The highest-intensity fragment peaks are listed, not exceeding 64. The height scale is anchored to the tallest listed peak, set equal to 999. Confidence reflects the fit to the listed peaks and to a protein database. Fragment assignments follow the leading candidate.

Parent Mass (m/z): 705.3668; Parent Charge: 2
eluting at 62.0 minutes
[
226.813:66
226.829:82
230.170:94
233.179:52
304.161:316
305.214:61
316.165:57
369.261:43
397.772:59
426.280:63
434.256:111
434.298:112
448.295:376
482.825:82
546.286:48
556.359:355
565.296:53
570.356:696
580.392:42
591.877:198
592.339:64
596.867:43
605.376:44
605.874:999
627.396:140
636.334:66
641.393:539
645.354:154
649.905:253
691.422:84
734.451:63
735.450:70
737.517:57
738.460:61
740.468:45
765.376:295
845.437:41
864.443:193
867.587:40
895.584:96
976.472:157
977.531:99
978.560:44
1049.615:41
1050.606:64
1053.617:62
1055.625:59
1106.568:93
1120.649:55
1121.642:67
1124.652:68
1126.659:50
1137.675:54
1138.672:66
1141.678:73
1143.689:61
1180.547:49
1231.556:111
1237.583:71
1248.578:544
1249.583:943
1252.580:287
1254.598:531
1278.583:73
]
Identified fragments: 304.16 is y2 +ER; 546.29 is y4 +LE; 645.35 is y5 +V; 845.44 is y7 +AE; 976.47 is y8 +M; 434.26 is b1 +(tmtpro)-E; 565.30 is b2 +M; 636.33 is b3 +A; 765.38 is b4 +E; 864.44 is b5 +V; 977.53 is b6 +L; 1106.57 is b7 +E; 305.21 is intact tag
Proposed sequence: (tmtpro)-EMAEVLEER, near certain
Mods: a TMTpro tag on the N-terminus; Formula: C53[13C]7H101N13[15N]2O21S; Error: -0.2 ppm; Backbone bonds with an ion: 7 of 8; Taxon: Bdellovibrio bacteriovorus

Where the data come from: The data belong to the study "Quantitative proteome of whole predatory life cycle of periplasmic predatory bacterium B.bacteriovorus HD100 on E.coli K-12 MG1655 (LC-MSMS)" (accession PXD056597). Species: Bdellovibrio bacteriovorus HD100. Sample conditions: strain: HD100 and K-12 MG1655; material: cell pellet; genotype: wild type; medium: Ca/HEPES buffer. The peptides come from proteins digested with trypsin. Spectra were acquired on Orbitrap Fusion Lumos.